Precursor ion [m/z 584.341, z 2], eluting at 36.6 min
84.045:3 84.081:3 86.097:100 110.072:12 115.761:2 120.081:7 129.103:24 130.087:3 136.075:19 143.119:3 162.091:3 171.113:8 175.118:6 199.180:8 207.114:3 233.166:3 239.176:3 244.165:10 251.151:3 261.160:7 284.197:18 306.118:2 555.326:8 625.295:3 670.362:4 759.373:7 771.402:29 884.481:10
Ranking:
#1 LGLITDGTHIK (confidence 0.99)
Chemical formula: C52H90N14O16
Calculated monoisotopic mass: 1166.6659 Da
Explained intensity: 71%
Backbone bonds with an ion: 4 of 10
Measured neutral mass: 1166.667 Da
Residues the ladder does not order: L1-G2, T5-D6, G7-K11
Matched peaks: 84.081 immonium K-NH3, 86.097 immonium L/I, 110.072 immonium H, 129.103 y1-H2O, 130.087 y1-NH3, 143.119 a2, 171.113 b2, 251.151 int HI, 284.197 b3, 555.326 y5, 771.402 y7, 884.481 y8

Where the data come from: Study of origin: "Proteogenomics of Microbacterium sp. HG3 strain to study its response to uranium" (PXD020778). Taxonomy: Microbacterium sp. Sample details: strain: HG3. The digestion used trypsin. Source instrument: Q Exactive HF.